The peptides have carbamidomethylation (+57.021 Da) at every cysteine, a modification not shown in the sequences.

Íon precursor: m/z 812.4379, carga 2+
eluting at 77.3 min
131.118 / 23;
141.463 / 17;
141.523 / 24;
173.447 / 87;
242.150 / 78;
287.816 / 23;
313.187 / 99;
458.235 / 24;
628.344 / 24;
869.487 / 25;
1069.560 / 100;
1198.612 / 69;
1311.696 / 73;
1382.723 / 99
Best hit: IQALEAELQAVSHSK
Chance of being right: 99%
Next best: none close
Elemental formula: C70H118N20O24 | Theoretical neutral mass: 1622.8628 Da | Backbone bonds with an ion: 7 of 14 | Protein: Golgin subfamily A member 3 (GOLGA3, Q08378) | Organism: Homo sapiens | Precursor neutral mass: 1622.861 Da | Order taken from the database: I1-Q2, A6-E7, L8-Q9, A10-V11, S12-K15
Fragment ions: {"y4": 458.235, "y6 +AV": 628.344, "y8 +LQ": 869.487, "y10 +AE": 1069.560, "y11 +E": 1198.612, "y12 +L": 1311.696, "y13 +A": 1382.723, "b2 +IQ": 242.150, "b3 +A": 313.187}

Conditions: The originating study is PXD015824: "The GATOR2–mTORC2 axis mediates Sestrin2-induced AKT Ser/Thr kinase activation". Sample source (organism): Homo sapiens. Experimental condition: strain: HepG2; material: cell lysate; extract: anti-Flag pull-down; time: 24 h after adenovirus. The protease used was trypsin. Setup: Orbitrap Fusion, HCD.